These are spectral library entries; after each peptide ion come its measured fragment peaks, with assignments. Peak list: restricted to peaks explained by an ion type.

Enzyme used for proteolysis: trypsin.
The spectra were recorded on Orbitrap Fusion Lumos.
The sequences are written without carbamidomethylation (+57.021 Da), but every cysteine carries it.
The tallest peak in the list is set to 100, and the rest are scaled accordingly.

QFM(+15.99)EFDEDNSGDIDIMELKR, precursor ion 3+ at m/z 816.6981
  (904.488 m/z, 100) <y7>
  (789.462 m/z, 63) <y6>
  (676.380 m/z, 62) <y5>
  (175.118 m/z, 60) <y1>
  (406.143 m/z, 55) <b3-NH3>
  (1189.620 m/z, 44) <y10>
  (1017.573 m/z, 38) <y8>
  (1276.656 m/z, 28) <y11>
  (545.340 m/z, 26) <y4>
  (416.297 m/z, 24) <y3>
  (215.138 m/z, 23) <int EL-CO>
  (243.134 m/z, 22) <int EL>
  (277.085 m/z, 22) <int M(+15.99)E>
  (535.186 m/z, 21) <b4-NH3>
  (248.139 m/z, 20) <a2>
  (245.076 m/z, 19) <int DE>
  (1132.592 m/z, 18) <y9>
  (201.123 m/z, 17) <int DI-CO>
  (1390.694 m/z, 16) <y12>
  (235.107 m/z, 14) <int FD-CO>
  (229.118 m/z, 14) <int DI>
  (259.106 m/z, 13) <b2-NH3>
  (258.123 m/z, 12) <b2-H2O>
  (303.213 m/z, 12) <y2>
  (342.203 m/z, 11) <int IDI>
  (261.090 m/z, 11) <int ME>
  (796.303 m/z, 11) <b6-H2O>
  (681.262 m/z, 11) <b5-H2O>
  (374.133 m/z, 11) <int DNSG>
  (276.133 m/z, 10) <b2>
  (263.102 m/z, 10) <int FD>
  (202.083 m/z, 10) <int NS>
  (230.078 m/z, 10) <int DN>
  (1040.365 m/z, 9) <b8-H2O>
  (217.080 m/z, 9) <int DE-CO>
  (552.212 m/z, 9) <b4>
  (392.143 m/z, 8) <int EFD>
  (887.469 m/z, 8) <y7-NH3>
  (395.236 m/z, 8) <y6 2+>
  (260.085 m/z, 8) <int SGD>
  (534.198 m/z, 8) <b4-H2O>
  (405.155 m/z, 8) <b3-H2O>
  (1171.602 m/z, 7) <y10-H2O>
  (259.075 m/z, 7) <int M(+15.99)E-H2O>
ID confidence: high, 99%

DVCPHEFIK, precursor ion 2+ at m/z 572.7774
  (187.108 m/z, 100) <a2>
  (770.425 m/z, 93) <y6>
  (133.043 m/z, 77) <immonium C(cam)>
  (129.102 m/z, 73) <y1-H2O>
  (147.113 m/z, 49) <y1>
  (930.457 m/z, 36) <y7>
  (120.081 m/z, 30) <immonium F>
  (673.372 m/z, 29) <y5>
  (130.086 m/z, 27) <y1-NH3>
  (215.103 m/z, 25) <b2>
  (465.731 m/z, 24) <y7 2+>
  (337.189 m/z, 20) <y5 2+>
  (511.233 m/z, 19) <int PHEF>
  (110.071 m/z, 18) <immonium H>
  (624.318 m/z, 17) <int PHEFI>
  (457.219 m/z, 17) <y7-NH3 2+>
  (364.163 m/z, 16) <int PHE>
  (536.309 m/z, 15) <y4>
  (885.372 m/z, 12) <b7>
  (385.714 m/z, 12) <y6 2+>
  (527.268 m/z, 11) <int HEFI>
  (414.181 m/z, 9) <int HEF>
  (260.197 m/z, 9) <y2>
  (913.431 m/z, 9) <y7-NH3>
  (375.134 m/z, 9) <b3>
  (738.298 m/z, 9) <b6>
  (407.268 m/z, 8) <y3>
  (912.435 m/z, 8) <y7-H2O>
  (752.414 m/z, 7) <y6-H2O>
  (524.198 m/z, 6) <int CPHE>
ID confidence: high, 99%

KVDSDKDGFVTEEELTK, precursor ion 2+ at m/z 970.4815
  (248.160 m/z, 100) <y2>
  (1152.582 m/z, 62) <y10>
  (1091.536 m/z, 62) <b10>
  (545.255 m/z, 60) <b5>
  (361.245 m/z, 60) <y3>
  (849.418 m/z, 59) <y7>
  (1267.599 m/z, 56) <y11>
  (856.895 m/z, 45) <y15 2+>
  (788.375 m/z, 43) <b7>
  (992.471 m/z, 42) <b9>
  (490.288 m/z, 39) <y4>
  (770.365 m/z, 34) <b7-H2O>
  (1450.655 m/z, 34) <b13>
  (961.480 m/z, 34) <prec-H2O 2+>
  (1579.709 m/z, 32) <b14>
  (790.361 m/z, 32) <b14 2+>
  (1395.696 m/z, 31) <y12>
  (343.197 m/z, 29) <b3>
  (948.485 m/z, 29) <y8>
  (1692.799 m/z, 29) <b15>
  (1597.767 m/z, 28) <y14>
  (619.331 m/z, 27) <y5>
  (1712.771 m/z, 27) <y15>
  (673.352 m/z, 26) <b6>
  (489.183 m/z, 26) <int TEEE>
  (230.150 m/z, 25) <y2-H2O>
  (1095.540 m/z, 22) <y9>
  (661.305 m/z, 22) <b12 2+>
  (259.090 m/z, 21) <int EE>
  (748.375 m/z, 21) <y6>
  (1073.517 m/z, 18) <b10-H2O>
  (725.839 m/z, 17) <b13 2+>
  (231.097 m/z, 15) <int TE>
  (527.240 m/z, 15) <b5-H2O>
  (846.898 m/z, 15) <b15 2+>
  (472.274 m/z, 14) <y4-H2O>
  (446.191 m/z, 13) <int DSDK>
ID confidence: high, 99%

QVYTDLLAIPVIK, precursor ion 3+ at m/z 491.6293
  (456.318 m/z, 100) <y4>
  (640.441 m/z, 54) <y6>
  (197.128 m/z, 46) <int PV>
  (136.075 m/z, 34) <immonium Y>
  (589.261 m/z, 29) <b5-H2O>
  (260.197 m/z, 29) <y2>
  (310.212 m/z, 27) <int IPV>
  (569.404 m/z, 26) <y5>
  (129.102 m/z, 24) <y1-H2O>
  (147.112 m/z, 23) <y1>
  (607.275 m/z, 22) <b5>
  (169.135 m/z, 17) <int PV-CO>
  (475.212 m/z, 15) <b4-NH3>
  (720.359 m/z, 14) <b6>
  (157.134 m/z, 14) <int LA-CO>
  (200.140 m/z, 14) <a2>
  (886.475 m/z, 14) <b8-H2O>
  (185.129 m/z, 12) <int LA>
  (228.134 m/z, 11) <b2>
  (590.252 m/z, 10) <b5-NH3>
  (130.087 m/z, 6) <y1-NH3>
ID confidence: high, 99%